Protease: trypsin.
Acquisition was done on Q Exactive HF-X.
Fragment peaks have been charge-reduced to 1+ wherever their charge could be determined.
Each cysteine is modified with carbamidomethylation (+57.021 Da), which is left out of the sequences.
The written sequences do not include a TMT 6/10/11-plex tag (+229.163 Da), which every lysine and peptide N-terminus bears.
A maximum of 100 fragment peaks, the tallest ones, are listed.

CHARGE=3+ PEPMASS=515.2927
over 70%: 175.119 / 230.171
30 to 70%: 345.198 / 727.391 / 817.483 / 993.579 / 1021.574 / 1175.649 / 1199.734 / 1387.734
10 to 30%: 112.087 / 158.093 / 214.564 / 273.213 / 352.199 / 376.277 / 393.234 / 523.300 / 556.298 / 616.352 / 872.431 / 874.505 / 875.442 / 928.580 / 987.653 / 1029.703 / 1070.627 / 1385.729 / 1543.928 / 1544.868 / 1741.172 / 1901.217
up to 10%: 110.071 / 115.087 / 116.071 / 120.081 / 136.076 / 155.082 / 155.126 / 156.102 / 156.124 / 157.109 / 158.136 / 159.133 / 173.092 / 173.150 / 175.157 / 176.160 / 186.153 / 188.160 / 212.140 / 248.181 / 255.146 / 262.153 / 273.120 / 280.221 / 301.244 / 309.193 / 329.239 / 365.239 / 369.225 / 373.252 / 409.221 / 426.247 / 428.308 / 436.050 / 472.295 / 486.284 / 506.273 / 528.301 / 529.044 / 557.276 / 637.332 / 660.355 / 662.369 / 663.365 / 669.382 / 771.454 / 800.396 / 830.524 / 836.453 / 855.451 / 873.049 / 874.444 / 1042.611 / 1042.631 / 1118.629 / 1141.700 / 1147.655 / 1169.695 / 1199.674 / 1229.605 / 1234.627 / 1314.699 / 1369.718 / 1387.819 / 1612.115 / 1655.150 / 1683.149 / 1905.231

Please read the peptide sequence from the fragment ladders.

Neutral precursor mass: 1542.856 Da, from m/z 515.2927 at charge 3+.

y series, C-terminal residue first, counted from water plus a proton (19.018):
y1 175.119: +156.101 = R
y3 369.225: +194.106 = maybe P + P
y4 426.247: +57.022 = G
y5 523.300: +97.053 = P
y7 727.391: +204.091 = a gap consistent with F + G
y9 1199.674: +472.283 = a gap consistent with D + K(+229.16)
From the end of the y ladder to the whole peptide (MH+): 344.19 = D with the terminal +229.16

b ions read from the N-terminal end; the starting point is a proton (1.007):
b1 345.198: +344.191 = D with the terminal +229.16
b3 817.483: +472.285 = a gap consistent with D + K(+229.16)
b4 874.505: +57.022 = G
b5 1021.574: +147.069 = F
b6 1118.629: +97.055 = P
b7 1175.649: +57.020 = G
Gap between the last b ion and the whole peptide (MH+, less water): 350.20 = a stretch of undetermined residues

That gives D(472.285 Da)GFPG(194.106 Da)R; these steps do not settle the rest.

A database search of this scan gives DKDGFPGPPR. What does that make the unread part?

K[TMT6plex]D weighs 472.285, for the gap of 472.285.
PP weighs 194.106, for the gap of 194.106.
Total: 1542.856 Da calculated, 1542.856 Da from the precursor.

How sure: 99%
Fragment matches:
mz,ion
112.087,imm R-NH3
120.081,imm F
157.109,y1-H2O
158.093,y1-NH3
175.119,y1
230.171,tag ion
255.146,y2-NH3
262.153,y5 2+
345.198,b1
352.199,y3-NH3
369.225,y3
409.221,y4-NH3
426.247,y4
506.273,y5-NH3
523.300,y5
727.391,y7
817.483,b3
874.505,b4
993.579,a5
1021.574,b5
1118.629,b6
1147.655,a7
1175.649,b7
1199.674,y9